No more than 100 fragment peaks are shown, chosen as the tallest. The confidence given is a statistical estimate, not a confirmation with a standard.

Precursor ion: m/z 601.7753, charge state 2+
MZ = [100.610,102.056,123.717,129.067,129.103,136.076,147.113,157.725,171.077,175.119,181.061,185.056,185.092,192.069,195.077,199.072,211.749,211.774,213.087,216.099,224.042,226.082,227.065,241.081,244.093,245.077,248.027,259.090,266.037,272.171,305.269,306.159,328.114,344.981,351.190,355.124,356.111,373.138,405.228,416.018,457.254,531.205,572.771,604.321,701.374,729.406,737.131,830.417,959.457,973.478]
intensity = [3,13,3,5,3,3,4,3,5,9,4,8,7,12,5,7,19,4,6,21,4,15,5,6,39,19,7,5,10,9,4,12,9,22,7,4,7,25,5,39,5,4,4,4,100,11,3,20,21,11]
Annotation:
mz,ion
175.119,y1+ +R
272.171,y2+ +P
457.254,y4+ +AN
604.321,y5+ +F
701.374,y6+ +P
351.190,y6++
830.417,y7+ +E
959.457,y8+ +E
244.093,b2+ +NE
373.138,b3+ +E
226.082,b2-H2O+
227.065,b2-NH3+
355.124,b3-H2O+
356.111,b3-NH3+
216.099,a2+
241.081,int EE-H2O
259.090,int EE
102.056,imm E
Interpretation: NEEEPFANPR
How sure: 0.99
Close rivals: none close
PTMs: none
Molecular formula: C51H75N15O19
Theoretical neutral mass: 1201.5364 Da
Mass error: -0.3 ppm
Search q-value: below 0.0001
Source protein: DNA ligase (ligA, O31498)
Organism: Bacillus subtilis
Order taken from the database: N1-E2, A7-N8

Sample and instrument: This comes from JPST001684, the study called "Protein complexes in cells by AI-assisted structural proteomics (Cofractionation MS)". The sample is from Bacillus subtilis subsp. subtilis str. 168. Experimental condition: strain: 168. The digesting enzyme was trypsin. Mass spectrometer used: Q Exactive.